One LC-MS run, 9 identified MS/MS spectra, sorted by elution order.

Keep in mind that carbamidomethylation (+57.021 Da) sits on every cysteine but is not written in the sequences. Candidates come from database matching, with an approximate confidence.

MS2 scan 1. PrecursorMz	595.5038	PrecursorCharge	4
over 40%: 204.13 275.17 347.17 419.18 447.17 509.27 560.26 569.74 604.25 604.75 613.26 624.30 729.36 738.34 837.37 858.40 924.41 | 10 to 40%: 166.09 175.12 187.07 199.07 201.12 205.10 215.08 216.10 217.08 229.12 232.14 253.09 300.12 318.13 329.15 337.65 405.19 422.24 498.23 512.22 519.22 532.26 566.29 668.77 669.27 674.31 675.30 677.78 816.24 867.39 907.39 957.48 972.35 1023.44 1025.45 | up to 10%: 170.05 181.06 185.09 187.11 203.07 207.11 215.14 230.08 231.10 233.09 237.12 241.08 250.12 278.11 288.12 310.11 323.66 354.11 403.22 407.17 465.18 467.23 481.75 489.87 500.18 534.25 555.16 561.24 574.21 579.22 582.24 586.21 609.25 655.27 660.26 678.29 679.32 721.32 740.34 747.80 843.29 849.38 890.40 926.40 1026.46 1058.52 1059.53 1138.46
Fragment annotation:
ion	m/z
y2	204.13
y3	275.17
y4	422.24
y5	509.27
y6	624.30
y7	738.34
y8	867.39
y9	924.41
y10	1025.45
y20++++	561.24
b2	253.09
b3	310.11
b4	447.17
b5	560.26
b6	674.31
b6++	337.65
b7	837.37
b7++	419.18
b8	1023.44
b8++	512.22
b9	1138.46
b9++	569.74
b10++	613.26
b11++	677.78
y2-NH3	187.11
y7-NH3	721.32
y8-H2O	849.38
y9-NH3	907.39
b4-H2O++	215.08
b10-H2O++	604.25
b10-NH3++	604.75
b11-H2O++	668.77
b11-NH3++	669.27
b13-H2O++	747.80
a5	532.26
int GE	187.07
int SE-H2O	199.07
int DS	203.07
int SE	217.08
int ND	230.08
int ET	231.10
int NY-CO	250.12
int NY	278.11
int ETG	288.12
int SET-H2O	300.12
int SET	318.13
int NYWD	579.22
Potential peptides: {"HDGHINYWDSETGENDSFAGK": 0.99}
Theoretical neutral mass: 2377.9836 Da | Bonds covered: 19 of 20 | Source protein: WD repeat-containing protein 1 (WDR1, O75083)

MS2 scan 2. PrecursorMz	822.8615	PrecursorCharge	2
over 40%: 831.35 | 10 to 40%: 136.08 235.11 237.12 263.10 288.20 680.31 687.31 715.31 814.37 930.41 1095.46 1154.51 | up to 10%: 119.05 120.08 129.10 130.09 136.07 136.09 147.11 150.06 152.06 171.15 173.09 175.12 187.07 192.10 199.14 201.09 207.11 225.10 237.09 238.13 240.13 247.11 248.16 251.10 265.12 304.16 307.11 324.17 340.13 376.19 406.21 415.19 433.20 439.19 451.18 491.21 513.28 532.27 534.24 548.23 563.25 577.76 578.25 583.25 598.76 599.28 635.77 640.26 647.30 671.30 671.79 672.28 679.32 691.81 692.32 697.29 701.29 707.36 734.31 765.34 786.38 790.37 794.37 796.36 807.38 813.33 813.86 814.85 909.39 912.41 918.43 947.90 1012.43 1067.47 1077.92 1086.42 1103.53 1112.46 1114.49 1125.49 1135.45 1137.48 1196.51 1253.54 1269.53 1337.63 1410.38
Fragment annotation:
ion	m/z
y1	175.12
y2	304.16
y3	433.20
y4	548.23
y6	734.31
y7	831.35
y8	930.41
y9	1067.47
y9++	534.24
y10	1154.51
y10++	577.76
y11	1269.53
y12++	691.81
y13++	765.34
b2	263.10
b3	376.19
b4	491.21
b5	578.25
b6	715.31
b7	814.37
y3-H2O	415.19
y7-H2O	813.33
y8-H2O	912.41
y10-NH3	1137.48
b6-H2O	697.29
b7-H2O	796.36
a2	235.11
a6	687.31
a7	786.38
precursor-H2O++	813.86
int GE	187.07
int SH	225.10
int SHV	324.17
int DSHV	439.19
Imm-F	120.08
Potential peptides: {"DFIDSHVPGEDEER": 0.99}
Theoretical neutral mass: 1643.7063 Da | Bonds covered: 12 of 13 | Source protein: Leucine-rich repeat and calponin homology domain-containing protein 4 (LRCH4, O75427)

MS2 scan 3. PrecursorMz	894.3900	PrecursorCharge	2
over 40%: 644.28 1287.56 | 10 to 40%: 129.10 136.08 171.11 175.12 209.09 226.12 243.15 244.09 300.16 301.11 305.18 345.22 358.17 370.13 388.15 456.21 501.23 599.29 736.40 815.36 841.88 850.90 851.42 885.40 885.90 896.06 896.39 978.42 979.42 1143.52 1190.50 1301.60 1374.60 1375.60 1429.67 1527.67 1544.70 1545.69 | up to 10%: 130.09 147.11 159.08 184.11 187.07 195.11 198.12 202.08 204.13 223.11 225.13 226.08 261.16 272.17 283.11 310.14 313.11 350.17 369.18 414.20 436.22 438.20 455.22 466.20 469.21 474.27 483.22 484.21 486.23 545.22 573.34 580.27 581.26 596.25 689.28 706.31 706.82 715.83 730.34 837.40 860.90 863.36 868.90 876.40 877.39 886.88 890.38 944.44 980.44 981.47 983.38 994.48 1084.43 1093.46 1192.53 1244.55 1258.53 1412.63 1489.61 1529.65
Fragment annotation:
ion	m/z
y1	147.11
y2	204.13
y3	305.18
y4	436.22
y5	599.29
y7	815.36
y8	978.42
y10	1190.50
y11	1287.56
y11++	644.28
y12	1374.60
b2	171.11
b3	300.16
b4	414.20
b5	501.23
y1-H2O	129.10
y1-NH3	130.09
b5-H2O	483.22
b6-H2O	580.27
b6-NH3	581.26
int GEN-H2O	283.11
int GEN	301.11
int PPD	310.14
int GENS	388.15
int PPDYSE	689.28
Imm-Y	136.08
y8 M+1	979.42
y12 M+1	1375.60
Potential peptides: {"IGENSPPDYSEYMTGK": 0.90}
Theoretical neutral mass: 1786.7720 Da | Bonds covered: 12 of 15 | Source protein: Transcriptional repressor protein YY1 (YY1, P25490)

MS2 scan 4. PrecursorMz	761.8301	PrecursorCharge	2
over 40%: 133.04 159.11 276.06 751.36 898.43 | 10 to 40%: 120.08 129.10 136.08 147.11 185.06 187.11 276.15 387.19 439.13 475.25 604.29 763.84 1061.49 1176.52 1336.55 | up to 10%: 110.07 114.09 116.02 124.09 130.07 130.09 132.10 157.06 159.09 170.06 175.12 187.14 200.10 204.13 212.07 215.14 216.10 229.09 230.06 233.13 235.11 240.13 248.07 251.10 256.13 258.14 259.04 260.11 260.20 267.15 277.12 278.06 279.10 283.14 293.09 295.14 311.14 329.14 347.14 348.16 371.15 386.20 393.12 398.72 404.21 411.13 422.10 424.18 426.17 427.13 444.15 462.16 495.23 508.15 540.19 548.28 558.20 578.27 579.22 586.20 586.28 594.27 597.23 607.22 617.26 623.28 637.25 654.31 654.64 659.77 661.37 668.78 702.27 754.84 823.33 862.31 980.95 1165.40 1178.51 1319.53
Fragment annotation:
ion	m/z
y1	147.11
y2	276.15
y3	404.21
y4	475.25
y5	604.29
y6	751.36
y7	898.43
y8	1061.49
y9	1176.52
y10	1336.55
y10++	668.78
b2	187.11
b3	347.14
b4	462.16
y1-H2O	129.10
y1-NH3	130.09
y2-H2O	258.14
y3-H2O	386.20
y3-NH3	387.19
y5-H2O	586.28
y10-NH3	1319.53
y10-H2O++	659.77
b4-H2O	444.15
b5-H2O	607.22
a2	159.11
int AQ	200.10
int CD-CO	248.07
int DY-CO	251.10
int VC	260.11
int FF-CO	267.15
int CD	276.06
int FE	277.12
int DY	279.10
int YF-CO	283.14
int FF	295.14
int YF	311.14
int EAQ	329.14
int FEA	348.16
int FFE	424.18
int DYF	426.17
int CDY	439.13
int FFEA	495.23
int CDYF	586.20
Imm-F	120.08
Imm-C(cam)	133.04
Imm-Y	136.08
Potential peptides: {"SVCDYFFEAQEK": 0.99}
Theoretical neutral mass: 1521.6446 Da | Bonds covered: 10 of 11 | Source protein: AP-3 complex subunit mu-1 (AP3M1, Q9Y2T2)

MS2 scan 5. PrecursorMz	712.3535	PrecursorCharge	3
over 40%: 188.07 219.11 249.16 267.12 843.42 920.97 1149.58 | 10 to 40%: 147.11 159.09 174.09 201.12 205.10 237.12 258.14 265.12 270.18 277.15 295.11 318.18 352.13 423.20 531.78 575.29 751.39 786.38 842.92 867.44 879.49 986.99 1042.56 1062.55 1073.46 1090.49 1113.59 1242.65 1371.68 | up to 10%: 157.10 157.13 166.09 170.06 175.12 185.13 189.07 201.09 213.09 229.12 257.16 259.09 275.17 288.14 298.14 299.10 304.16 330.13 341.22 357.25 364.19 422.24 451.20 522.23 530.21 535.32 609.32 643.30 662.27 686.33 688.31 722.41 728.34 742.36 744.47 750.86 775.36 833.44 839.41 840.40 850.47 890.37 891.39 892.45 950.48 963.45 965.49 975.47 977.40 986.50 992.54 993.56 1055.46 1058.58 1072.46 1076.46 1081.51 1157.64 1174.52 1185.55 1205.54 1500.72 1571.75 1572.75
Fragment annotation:
ion	m/z
y1	147.11
y2	275.17
y3	422.24
y4	535.32
y7	879.49
y8	1042.56
y9	1113.59
y10	1242.65
y11	1371.68
y12	1500.72
y12++	750.86
y13	1571.75
y13++	786.38
y14++	842.92
y15++	892.45
y16++	920.97
b2	295.11
b3	352.13
b4	451.20
y2-H2O	257.16
y2-NH3	258.14
y12-NH3++	742.36
a2	267.12
a4	423.20
int GVI	270.18
int MGV	288.14
int AEE	330.13
int GVIA	341.22
y14++ M+1	843.42
y13 M+1	1572.75
Potential peptides: {"YMGVIAEEEAYKSELFQK": 0.99}
Theoretical neutral mass: 2134.0293 Da | Bonds covered: 14 of 17 | Source protein: Serine-protein kinase ATM (ATM, Q13315)

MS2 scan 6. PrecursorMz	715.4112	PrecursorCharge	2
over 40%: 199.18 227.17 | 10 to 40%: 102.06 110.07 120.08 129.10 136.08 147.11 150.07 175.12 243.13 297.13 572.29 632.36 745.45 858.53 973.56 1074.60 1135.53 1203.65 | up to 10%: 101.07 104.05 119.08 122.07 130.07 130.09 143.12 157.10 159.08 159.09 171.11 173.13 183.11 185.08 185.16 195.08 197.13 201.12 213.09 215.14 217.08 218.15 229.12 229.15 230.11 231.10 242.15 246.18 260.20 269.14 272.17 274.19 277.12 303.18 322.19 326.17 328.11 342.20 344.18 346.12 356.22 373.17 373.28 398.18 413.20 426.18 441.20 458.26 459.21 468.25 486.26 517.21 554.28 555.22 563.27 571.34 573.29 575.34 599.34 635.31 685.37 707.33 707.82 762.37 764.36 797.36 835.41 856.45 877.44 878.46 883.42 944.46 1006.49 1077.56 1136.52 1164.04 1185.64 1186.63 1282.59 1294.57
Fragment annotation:
ion	m/z
y1	147.11
y2	260.20
y3	373.28
y5	575.34
y6	632.36
y7	745.45
y8	858.53
y9	973.56
y10	1074.60
y11	1203.65
b2	227.17
b3	356.22
b5	572.29
b6	685.37
y1-H2O	129.10
y1-NH3	130.09
y11-H2O	1185.64
b5-H2O	554.28
a2	199.18
int IG-CO	143.12
int IG	171.11
int DI-CO	201.12
int ET-H2O	213.09
int IE-CO	215.14
int TD	217.08
int DI	229.12
int ET	231.10
int IE	243.13
int IET-H2O	326.17
int ETD-H2O	328.11
int DII	342.20
int IET	344.18
int ETD	346.12
int IGSD	373.17
int IETD	459.21
Imm-E	102.06
Potential peptides: {"IIETDIIGSDLLK": 0.99}
Theoretical neutral mass: 1428.8076 Da | Bonds covered: 10 of 12 | Source protein: Zinc finger MYM-type protein 2 (ZMYM2, Q9UBW7)

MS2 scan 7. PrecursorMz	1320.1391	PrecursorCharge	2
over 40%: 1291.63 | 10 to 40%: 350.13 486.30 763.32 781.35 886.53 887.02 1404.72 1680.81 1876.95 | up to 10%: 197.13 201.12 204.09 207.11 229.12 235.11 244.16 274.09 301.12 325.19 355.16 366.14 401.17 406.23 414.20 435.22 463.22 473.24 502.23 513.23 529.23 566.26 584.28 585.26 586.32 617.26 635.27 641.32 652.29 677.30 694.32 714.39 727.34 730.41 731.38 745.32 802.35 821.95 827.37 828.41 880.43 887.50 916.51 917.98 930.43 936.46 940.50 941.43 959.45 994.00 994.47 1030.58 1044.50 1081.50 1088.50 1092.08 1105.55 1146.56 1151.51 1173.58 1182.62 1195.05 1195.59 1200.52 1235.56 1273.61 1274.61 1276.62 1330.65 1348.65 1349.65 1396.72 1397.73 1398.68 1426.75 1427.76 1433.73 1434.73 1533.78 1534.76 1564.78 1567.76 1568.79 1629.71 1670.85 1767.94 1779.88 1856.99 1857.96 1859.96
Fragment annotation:
ion	m/z
y4	406.23
y5	566.26
y6	694.32
y7	781.35
y8	880.43
y9	994.47
y10	1081.50
y12	1291.63
y13	1404.72
y14	1533.78
y15	1680.81
y16	1779.88
y17	1876.95
y23++	1276.62
b2	235.11
b3	350.13
b4	463.22
b6	635.27
b7	763.32
b9	959.45
b11	1235.56
b12	1348.65
y6-NH3	677.30
y12-H2O	1273.61
y12-NH3	1274.61
y18-H2O++	994.00
b5-H2O	502.23
b6-H2O	617.26
b7-H2O	745.32
b9-H2O	941.43
b10-H2O	1088.50
b12-H2O	1330.65
a2	207.11
a4	435.22
int PV	197.13
int LS	201.12
int DI	229.12
int GDQ	301.12
int QPV	325.19
int DIGD	401.17
int IGDQ	414.20
int PVFE	473.24
int PVFEI	586.32
b12 M+1	1349.65
Potential peptides: {"SFDIGDQPVFEIPLSNVSQCTTGK": 0.99}
Theoretical neutral mass: 2638.2585 Da | Bonds covered: 18 of 23 | Source protein: FACT complex subunit SSRP1 (SSRP1, Q08945)

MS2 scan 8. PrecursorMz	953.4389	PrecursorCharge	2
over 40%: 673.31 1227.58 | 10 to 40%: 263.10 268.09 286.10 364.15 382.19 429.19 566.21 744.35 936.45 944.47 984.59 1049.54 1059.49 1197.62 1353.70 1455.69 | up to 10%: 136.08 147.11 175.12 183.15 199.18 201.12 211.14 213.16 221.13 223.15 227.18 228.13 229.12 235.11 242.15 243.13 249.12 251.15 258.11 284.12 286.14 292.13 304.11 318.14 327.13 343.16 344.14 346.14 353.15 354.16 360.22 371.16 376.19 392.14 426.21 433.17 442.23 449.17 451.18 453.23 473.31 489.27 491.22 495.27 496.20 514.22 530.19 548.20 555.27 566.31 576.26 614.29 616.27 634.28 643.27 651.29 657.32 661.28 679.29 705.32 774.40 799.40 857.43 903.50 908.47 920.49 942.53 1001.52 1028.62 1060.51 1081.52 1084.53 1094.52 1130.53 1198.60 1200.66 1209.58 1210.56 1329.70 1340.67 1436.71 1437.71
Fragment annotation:
ion	m/z
y2	292.13
y3	429.19
y4	576.26
y5	673.31
y6	744.35
y7	857.43
y8	944.47
y9	1059.49
y10	1130.53
y11	1227.58
y11++	614.29
y12	1340.67
y13	1455.69
b3	304.11
b4	451.18
b5	566.21
b6	679.29
y11-H2O	1209.58
b3-H2O	286.10
b4-H2O	433.17
b5-H2O	548.20
b6-H2O	661.28
int LP-CO	183.15
int SI	201.12
int LP	211.14
int TF-CO	221.13
int HI-CO	223.15
int DL	229.12
int FD-CO	235.11
int TF	249.12
int HI	251.15
int FD	263.10
int PAD	284.12
int TFD-H2O	346.14
int TFD	364.15
int PADS	371.16
int FDL	376.19
int PFH	382.19
int PFHI	495.27
int PADSIA	555.27
Potential peptides: {"DSTFDLPADSIAPFHIC": 0.99}
Theoretical neutral mass: 1904.8615 Da | Bonds covered: 13 of 16 | Source protein: Cap-specific mRNA (nucleoside-2'-O-)-methyltransferase 1 (CMTR1, Q8N1G2)

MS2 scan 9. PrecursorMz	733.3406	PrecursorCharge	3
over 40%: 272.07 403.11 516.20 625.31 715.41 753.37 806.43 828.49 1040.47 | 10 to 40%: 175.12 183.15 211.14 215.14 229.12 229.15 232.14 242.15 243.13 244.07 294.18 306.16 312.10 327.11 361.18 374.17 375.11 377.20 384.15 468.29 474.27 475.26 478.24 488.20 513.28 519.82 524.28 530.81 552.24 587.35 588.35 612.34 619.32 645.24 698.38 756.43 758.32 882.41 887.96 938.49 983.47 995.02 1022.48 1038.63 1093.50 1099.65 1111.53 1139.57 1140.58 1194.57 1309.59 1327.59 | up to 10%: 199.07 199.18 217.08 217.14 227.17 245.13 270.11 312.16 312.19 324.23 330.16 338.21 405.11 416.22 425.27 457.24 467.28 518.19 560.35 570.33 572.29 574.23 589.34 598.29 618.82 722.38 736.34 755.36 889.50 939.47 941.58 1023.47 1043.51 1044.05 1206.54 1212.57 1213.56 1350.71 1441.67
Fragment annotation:
ion	m/z
y1	175.12
y2	306.16
y3	377.20
y4	478.24
y5	625.31
y6	753.37
y7	882.41
y8	983.47
y9	1040.47
y10	1111.53
y11	1212.57
y12	1327.59
b2	272.07
b3	403.11
b4	516.20
b5	645.24
b6	758.32
y6-NH3	736.34
y9-NH3	1023.47
y10-H2O	1093.50
y11-H2O	1194.57
y12-H2O	1309.59
a2	244.07
a3	375.11
a4	488.20
int LDT-H2O	312.16
int LDT	330.16
int MLE	374.17
y11 M+1	1213.56
Potential peptides: {"(pyro)-QCMLEILDTAGTEQFTAMR": 0.99}
Theoretical neutral mass: 2196.9854 Da | Bonds covered: 17 of 18

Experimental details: Species sampled: Homo sapiens. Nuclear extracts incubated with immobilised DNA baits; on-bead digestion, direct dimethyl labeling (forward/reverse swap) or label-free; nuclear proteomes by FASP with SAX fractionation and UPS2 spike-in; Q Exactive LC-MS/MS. The sample: material: peripheral blood mononuclear cell nuclear extract; treatment: none (nuclear proteome); extract: nuclear extract, FASP digest; method: label-free, SAX fractionation; fraction: SAX pH 3. Fragmentation was done with HCD.